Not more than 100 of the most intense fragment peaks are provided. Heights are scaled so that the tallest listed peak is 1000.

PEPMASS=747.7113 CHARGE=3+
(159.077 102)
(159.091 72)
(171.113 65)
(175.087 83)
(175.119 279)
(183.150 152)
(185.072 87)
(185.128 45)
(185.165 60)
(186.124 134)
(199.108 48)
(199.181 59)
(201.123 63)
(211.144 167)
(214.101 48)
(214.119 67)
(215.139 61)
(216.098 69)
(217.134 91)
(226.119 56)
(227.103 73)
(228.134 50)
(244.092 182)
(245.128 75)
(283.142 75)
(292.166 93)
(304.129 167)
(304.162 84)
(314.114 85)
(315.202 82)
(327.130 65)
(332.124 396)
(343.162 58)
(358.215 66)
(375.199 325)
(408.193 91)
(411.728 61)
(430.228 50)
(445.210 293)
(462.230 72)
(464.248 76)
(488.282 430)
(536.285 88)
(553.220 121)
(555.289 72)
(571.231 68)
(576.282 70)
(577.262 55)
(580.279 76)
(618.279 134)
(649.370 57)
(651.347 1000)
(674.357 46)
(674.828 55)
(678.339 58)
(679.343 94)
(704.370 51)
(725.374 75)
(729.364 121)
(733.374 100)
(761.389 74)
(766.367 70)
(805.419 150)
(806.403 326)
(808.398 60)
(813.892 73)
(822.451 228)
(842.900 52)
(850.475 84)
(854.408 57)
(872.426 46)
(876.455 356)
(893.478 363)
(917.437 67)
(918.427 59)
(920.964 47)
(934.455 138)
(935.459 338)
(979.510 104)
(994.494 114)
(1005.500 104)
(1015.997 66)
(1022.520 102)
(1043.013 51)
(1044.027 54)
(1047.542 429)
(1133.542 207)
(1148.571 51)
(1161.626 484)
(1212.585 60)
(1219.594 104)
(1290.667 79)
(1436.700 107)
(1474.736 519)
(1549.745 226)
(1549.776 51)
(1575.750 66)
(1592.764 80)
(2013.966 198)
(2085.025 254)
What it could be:
#1 LPFYKPEEGSAEAK[Carbamyl]YLAER (90%)
Modifications: carbamylation on K14
Chemical formula: C102H153N25O32
Calculated monoisotopic mass: 2240.1113 Da
Error: +0.3 ppm
Share of listed intensity explained: 36%
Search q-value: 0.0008
Protein match: Pyruvate dehydrogenase E1 component (aceE, Q59637)
Measured neutral mass: 2240.112 Da
Order not shown by the fragments: L1-P2, Y4-K5, P6-S10
Ion assignments: [(175.119, "y1 +R"), (304.162, "y2 +E"), (375.199, "y3 +A"), (488.282, "y4 +L"), (651.347, "y5 +Y"), (822.451, "y6 +K[Carbamyl]"), (411.728, "y6(2+)"), (893.478, "y7 +A"), (1022.520, "y8 +E"), (1592.764, "y14"), (1015.997, "y17(2+) +FYK"), (211.144, "b2 +LP"), (358.215, "b3 +F"), (649.370, "b5 +YK"), (1148.571, "b10"), (1219.594, "b11 +A"), (674.828, "b12(2+) +E"), (805.419, "y6-NH3"), (876.455, "y7-NH3"), (1005.500, "y8-NH3"), (1575.750, "y14-NH3"), (2013.966, "y17-NH3"), (183.150, "a2"), (216.098, "GSA internal"), (408.193, "PFY internal"), (536.285, "PFYK internal")]

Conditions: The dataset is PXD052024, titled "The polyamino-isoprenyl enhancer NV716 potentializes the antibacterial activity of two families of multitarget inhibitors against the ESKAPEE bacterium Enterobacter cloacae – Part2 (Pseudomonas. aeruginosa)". Sampled organism(s): Pseudomonas aeruginosa BWHPSA046. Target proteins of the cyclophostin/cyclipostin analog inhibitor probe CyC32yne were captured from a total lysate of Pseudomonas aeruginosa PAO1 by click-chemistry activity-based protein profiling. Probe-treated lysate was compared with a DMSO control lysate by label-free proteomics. Recorded for this sample: strain: PAO1; material: total cell lysate; extract: streptavidin enrichment of desthiobiotin-clicked proteins. The peptides result from digestion with trypsin. The mass spectrometer was Q Exactive Plus. Fragment peaks have been charge-reduced to 1+ wherever their charge could be determined.